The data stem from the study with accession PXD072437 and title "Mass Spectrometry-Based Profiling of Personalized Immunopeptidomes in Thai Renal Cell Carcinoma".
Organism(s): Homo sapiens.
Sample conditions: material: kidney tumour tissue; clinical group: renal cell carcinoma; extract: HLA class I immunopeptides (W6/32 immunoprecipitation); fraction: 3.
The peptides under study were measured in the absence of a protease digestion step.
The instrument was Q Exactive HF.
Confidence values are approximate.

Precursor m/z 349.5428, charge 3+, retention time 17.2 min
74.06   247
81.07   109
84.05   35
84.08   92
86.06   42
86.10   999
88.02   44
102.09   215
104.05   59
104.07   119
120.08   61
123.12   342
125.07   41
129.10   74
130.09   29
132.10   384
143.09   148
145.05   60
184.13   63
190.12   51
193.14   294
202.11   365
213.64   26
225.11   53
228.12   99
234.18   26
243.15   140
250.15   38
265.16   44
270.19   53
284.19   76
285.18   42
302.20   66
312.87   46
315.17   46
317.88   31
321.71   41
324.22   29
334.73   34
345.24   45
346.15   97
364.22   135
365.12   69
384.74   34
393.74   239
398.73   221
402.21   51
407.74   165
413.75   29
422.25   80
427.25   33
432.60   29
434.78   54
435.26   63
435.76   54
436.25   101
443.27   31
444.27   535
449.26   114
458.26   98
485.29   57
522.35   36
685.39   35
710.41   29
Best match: RRILMGSTL
Match probability: 95%
Modifications: none
Elemental formula: C44H83N15O12S
Theoretical neutral mass: 1045.6066 Da
Neutral mass: 1045.607 Da
Residues whose order the peaks leave open: R1-L4, M5-G6
Identified fragments:
mz,ion
132.10,y1
270.19,b4(2+)
364.22,b6(2+)
407.74,b7(2+)
458.26,b8(2+)
522.35,b4-17
710.41,b6-17
398.73,b7-18(2+)
449.26,b8-18(2+)
74.06,imm. T
86.10,imm. L/I
104.05,imm. M